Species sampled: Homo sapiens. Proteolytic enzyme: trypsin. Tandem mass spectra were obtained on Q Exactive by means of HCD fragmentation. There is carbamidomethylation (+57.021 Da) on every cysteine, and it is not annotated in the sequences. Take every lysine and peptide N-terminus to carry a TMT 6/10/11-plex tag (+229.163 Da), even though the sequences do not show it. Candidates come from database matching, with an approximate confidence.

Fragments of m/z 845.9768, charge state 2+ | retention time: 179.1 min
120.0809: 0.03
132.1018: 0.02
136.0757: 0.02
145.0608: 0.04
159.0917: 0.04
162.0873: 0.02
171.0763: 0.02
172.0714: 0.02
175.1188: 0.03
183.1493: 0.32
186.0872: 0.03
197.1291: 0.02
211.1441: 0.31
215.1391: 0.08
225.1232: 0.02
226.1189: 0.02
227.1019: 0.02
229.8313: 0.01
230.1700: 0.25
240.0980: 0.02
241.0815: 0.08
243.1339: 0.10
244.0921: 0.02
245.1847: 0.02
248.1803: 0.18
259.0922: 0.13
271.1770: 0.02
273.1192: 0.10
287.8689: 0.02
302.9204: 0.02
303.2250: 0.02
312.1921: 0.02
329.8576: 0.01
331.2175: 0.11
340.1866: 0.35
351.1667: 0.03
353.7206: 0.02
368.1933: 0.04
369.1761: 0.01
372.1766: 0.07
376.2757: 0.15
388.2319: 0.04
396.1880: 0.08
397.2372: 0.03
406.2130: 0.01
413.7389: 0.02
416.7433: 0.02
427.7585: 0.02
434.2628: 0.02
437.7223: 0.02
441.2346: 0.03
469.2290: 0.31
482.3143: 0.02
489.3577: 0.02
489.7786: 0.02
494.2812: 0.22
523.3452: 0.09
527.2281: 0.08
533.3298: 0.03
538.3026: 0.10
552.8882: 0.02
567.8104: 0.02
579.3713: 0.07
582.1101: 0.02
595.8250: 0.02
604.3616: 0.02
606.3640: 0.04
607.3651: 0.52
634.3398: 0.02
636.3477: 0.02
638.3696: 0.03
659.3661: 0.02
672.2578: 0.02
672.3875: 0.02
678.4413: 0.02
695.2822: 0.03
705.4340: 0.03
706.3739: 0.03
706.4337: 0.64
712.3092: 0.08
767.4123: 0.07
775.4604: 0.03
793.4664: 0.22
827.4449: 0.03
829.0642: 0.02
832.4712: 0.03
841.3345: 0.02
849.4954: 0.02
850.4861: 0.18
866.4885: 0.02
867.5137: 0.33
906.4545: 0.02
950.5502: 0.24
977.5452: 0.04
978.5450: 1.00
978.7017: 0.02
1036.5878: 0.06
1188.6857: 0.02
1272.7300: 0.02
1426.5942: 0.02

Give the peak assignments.
y1 = 132.1018; y2 = 245.1847; b1 = 331.2175; b2 = 494.2812; b3 = 607.3651; b4 = 706.4337; b5 = 793.4664; b6 = 850.4861; b7 = 978.5450; b9 = 1188.6857; b5-H2O = 775.4604; b6-H2O = 832.4712; a1 = 303.2250; a3 = 579.3713; a4 = 678.4413; a7 = 950.5502; int SGQ = 273.1192; int PLE = 340.1866; int LEE = 372.1766; int PLEE = 469.2290; imm Y = 136.0757; intact tag = 230.1700

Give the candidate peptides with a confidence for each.
TYLVSGQPLEEII
Confidence: 0.99